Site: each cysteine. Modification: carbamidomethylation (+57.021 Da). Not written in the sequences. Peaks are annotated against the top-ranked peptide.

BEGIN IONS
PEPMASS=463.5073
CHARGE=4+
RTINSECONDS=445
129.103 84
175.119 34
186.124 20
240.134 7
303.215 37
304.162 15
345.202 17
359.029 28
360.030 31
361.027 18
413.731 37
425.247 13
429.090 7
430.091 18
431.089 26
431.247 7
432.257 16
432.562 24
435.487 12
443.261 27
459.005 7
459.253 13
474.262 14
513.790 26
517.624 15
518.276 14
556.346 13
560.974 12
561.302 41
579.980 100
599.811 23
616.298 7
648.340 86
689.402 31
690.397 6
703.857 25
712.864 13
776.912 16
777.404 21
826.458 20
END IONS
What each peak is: y1 +R (175.119), y2 +K (303.215), y3 +E (432.257), y4 +E (561.302), y5 +K (689.402), y5^2 (345.202), y6 +H (826.458), y6^2 (413.731), y8^2 +TV (513.790), y10^2 +GD (599.811), y11^2 +P (648.340), y11^3 (432.562), y12^2 +E (712.864), y13^2 +K (776.912), y13^3 (518.276), y14^3 +K (560.974), y15^3 +G (579.980), b5 (556.346), y12-H2O^2 (703.857), precursor-H2O^4 (459.005), precursor-NH3^4 (459.253), int GK (186.124), int GKKE (443.261)
Possible identities:
  IGKKEPGDTVHKEEKR (confidence 0.99)
Formula: C79H135N25O26
Monoisotopic mass: 1850.0010 Da
Intensity explained: 66%
Cleavages seen: 13 of 15
Protein: p21-activated protein kinase-interacting protein 1 (PAK1IP1, Q9NWT1)
Protein positions: 329-344
Measured neutral mass: 1850.000 Da

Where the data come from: Species: Homo sapiens. Experimental condition: treatment: SP1 motif DNA; method: label-free; reduction/alkylation: DTT and iodoacetamide. The digestion used trypsin. Precursor fragmentation: HCD.